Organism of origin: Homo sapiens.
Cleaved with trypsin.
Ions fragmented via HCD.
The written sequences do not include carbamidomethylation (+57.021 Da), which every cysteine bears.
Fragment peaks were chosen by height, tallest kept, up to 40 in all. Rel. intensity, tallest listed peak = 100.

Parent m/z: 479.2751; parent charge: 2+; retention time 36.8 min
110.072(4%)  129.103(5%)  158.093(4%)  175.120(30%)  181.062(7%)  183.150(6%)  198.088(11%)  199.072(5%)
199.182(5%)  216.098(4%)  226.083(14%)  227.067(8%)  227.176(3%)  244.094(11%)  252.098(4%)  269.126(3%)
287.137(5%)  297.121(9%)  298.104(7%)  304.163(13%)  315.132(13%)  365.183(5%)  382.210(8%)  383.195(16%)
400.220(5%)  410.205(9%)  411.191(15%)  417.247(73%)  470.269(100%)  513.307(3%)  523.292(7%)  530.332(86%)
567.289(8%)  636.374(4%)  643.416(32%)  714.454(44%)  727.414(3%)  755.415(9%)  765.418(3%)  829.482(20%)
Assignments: prec-H2O²⁺ 470.269, y4 530.332, y3 417.247, y6 714.454, y5 643.416, y1 175.120, y7 829.482, b4-NH3 411.191, b2-H2O 226.083, y2 304.163, b3 315.132, b2 244.094, b4-H2O 410.205, b3-H2O 297.121, b2-NH3 227.067, b3-NH3 298.104, b5-H2O 523.292, int. LI-CO 199.182, a3 287.137, y3-NH3 400.220, a2 216.098, b6-H2O 636.374, y1-NH3 158.093, int. LI 227.176, b7-H2O 765.418, y4-NH3 513.307
Putative IDs:
1. QDALILQ(deam)R, probability 0.95
2. QDALLLER, probability 0.05
More than one sequence is compatible with the scan.
Formula: C41H72N12O14
Calculated monoisotopic mass: 956.5291 Da
Precursor mass error: +6.8 ppm
Share of listed intensity explained: 85%
Bonds covered: 7 of 7
From protein: tRNA-splicing endonuclease subunit Sen2 (TSEN2, Q8NCE0)
Position in protein: 225-232
Neutral mass: 956.536 Da